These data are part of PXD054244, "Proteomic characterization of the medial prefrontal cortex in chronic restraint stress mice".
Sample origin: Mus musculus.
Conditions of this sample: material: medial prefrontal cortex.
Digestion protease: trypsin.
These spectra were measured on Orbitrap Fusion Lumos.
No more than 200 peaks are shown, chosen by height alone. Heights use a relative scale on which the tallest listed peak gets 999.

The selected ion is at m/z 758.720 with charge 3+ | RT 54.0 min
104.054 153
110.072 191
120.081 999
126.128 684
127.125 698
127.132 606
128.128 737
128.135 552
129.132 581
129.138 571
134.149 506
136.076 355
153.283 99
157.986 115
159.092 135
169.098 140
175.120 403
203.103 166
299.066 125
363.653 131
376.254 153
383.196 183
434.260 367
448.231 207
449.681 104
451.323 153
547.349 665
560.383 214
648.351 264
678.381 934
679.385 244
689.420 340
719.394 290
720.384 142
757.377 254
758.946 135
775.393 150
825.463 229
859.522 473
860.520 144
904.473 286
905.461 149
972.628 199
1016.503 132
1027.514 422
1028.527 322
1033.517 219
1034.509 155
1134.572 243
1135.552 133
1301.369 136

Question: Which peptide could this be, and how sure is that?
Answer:
1. [TMTpro]-EIMFSDITENAATVSWR (secure, 99%)

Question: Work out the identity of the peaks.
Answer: 175.120 y1; 448.231 y3; 648.351 y5; 719.394 y6; 904.473 y8; 1033.517 y9; 1134.572 y10; 434.260 b1; 547.349 b2; 678.381 b3; 825.463 b4; 1027.514 b6; 1016.503 y9-NH3; 104.054 immonium M; 120.081 immonium F; 159.092 immonium W; 126.128 reporter ion; 127.125 reporter ion; 127.132 reporter ion; 128.128 reporter ion; 128.135 reporter ion; 129.132 reporter ion; 129.138 reporter ion; 134.149 reporter ion; 679.385 b3 13C

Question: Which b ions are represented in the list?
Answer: b1, b2, b3, b4 and b6.

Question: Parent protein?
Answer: Tenascin (Tnc, Q80YX1), residues 1624 to 1640.

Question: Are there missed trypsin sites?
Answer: Missed cleavages: none.

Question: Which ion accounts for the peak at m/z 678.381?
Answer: m/z 678.381 is assigned as b3, that is, the first 3 residues (EIM), charge 1+.